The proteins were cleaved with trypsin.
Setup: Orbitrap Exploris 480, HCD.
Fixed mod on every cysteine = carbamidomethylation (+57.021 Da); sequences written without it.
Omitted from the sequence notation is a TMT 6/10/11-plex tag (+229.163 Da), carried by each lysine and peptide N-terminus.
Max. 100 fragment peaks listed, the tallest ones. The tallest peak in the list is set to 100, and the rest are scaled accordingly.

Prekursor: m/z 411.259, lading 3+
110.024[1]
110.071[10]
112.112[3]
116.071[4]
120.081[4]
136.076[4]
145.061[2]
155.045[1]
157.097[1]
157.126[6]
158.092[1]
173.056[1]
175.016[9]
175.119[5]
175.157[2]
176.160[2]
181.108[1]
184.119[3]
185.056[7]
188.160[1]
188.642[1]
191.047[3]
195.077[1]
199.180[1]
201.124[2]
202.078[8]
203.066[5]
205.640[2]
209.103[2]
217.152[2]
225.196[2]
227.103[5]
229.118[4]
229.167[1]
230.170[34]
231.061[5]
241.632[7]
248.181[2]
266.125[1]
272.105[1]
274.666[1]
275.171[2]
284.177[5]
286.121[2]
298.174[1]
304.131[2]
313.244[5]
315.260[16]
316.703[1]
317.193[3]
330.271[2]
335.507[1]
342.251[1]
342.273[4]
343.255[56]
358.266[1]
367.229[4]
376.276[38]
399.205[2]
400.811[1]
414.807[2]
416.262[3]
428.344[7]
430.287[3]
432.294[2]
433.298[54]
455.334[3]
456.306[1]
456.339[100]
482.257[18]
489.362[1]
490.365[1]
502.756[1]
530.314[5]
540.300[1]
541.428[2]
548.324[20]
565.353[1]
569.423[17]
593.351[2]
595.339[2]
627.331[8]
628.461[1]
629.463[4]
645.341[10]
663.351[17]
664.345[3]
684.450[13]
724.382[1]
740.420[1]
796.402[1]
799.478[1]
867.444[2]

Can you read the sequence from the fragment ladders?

Precursor: m/z 411.259; charge: 3+; neutral mass: 1230.755 Da.

With water plus a proton (19.018) as the starting point, the y ladder from the C-terminus reads:
y1 376.276: +357.258 = K(+229.16)
y2 433.298: +57.022 = G
y3 548.324: +115.026 = D
y4 663.351: +115.027 = D
Between the last y ion and the whole peptide (MH+): 568.41 = a stretch that the mass alone does not identify

b series, N-terminal end first, starting from the mass of a proton (1.007):
b1 343.255: +342.248 = L/I with the terminal +229.16
b2 456.339: +113.084 = L/I
b3 569.423: +113.084 = L/I
b4 684.450: +115.027 = D
b5 799.478: +115.028 = D
From the end of the b ladder to the whole peptide (MH+, less water): 414.27 = a gap, perhaps G + K(+229.16)

matched_peptide = ILIDDGK; calculated_mass = 1230.759 Da. The steps do not tell L from I, so the letters chosen there are not shown by the ladders.

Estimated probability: 90%
Matched peaks: 145.061 (internal DG-CO), 173.056 (internal DG), 188.642 (y1²⁺), 201.124 (internal ID-CO), 203.066 (internal DD-CO), 217.152 (y2²⁺), 229.118 (internal ID), 230.170 (intact tag), 231.061 (internal DD), 274.666 (y3²⁺), 315.260 (a1), 343.255 (b1), 358.266 (y1-H2O), 376.276 (y1), 428.344 (a2), 433.298 (y2), 456.339 (b2), 530.314 (y3-H2O), 541.428 (a3), 548.324 (y3), 569.423 (b3), 645.341 (y4-H2O), 663.351 (y4), 684.450 (b4), 799.478 (b5)